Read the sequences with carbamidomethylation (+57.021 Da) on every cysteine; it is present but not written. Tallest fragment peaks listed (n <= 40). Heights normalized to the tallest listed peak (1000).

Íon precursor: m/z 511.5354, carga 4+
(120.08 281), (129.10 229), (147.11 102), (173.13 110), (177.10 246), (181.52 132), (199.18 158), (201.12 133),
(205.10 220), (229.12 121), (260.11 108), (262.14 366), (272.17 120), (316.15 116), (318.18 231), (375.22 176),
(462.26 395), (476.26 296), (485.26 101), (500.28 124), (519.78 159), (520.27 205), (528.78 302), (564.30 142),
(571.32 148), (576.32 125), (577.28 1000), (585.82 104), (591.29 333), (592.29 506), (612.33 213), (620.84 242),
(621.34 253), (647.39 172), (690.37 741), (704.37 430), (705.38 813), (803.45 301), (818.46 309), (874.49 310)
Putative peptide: KQDKPIMQSIALLDSLDK (0.99)
Mods: none
Theoretical neutral mass: 2042.1082 Da
Explained intensity: 60%
Bond coverage: 10 of 17
Observed mass: 2042.112 Da
Interpreted peaks: b2-H2O++ = 120.08; y1-H2O = 129.10; y1 = 147.11; int. SI-CO = 173.13; int. SI = 201.12; int. LD = 229.12; int. MQ = 260.11; y2 = 262.14; int. LDS = 316.15; y4 = 462.26; b8-H2O++ = 476.26; b8++ = 485.26; b4 = 500.28; b9-H2O++ = 519.78; b9-H2O++ iso1 = 520.27; b9++ = 528.78; b10-H2O++ = 576.32; y5 = 577.28; b11-NH3++ = 612.33; b11++ = 620.84; b11++ iso1 = 621.34; y6 = 690.37; y7 = 803.45; y8 = 874.49

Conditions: The biological source of the sample is Toxoplasma gondii ME49. The digestion used trypsin. Instrument for these spectra: Orbitrap Eclipse.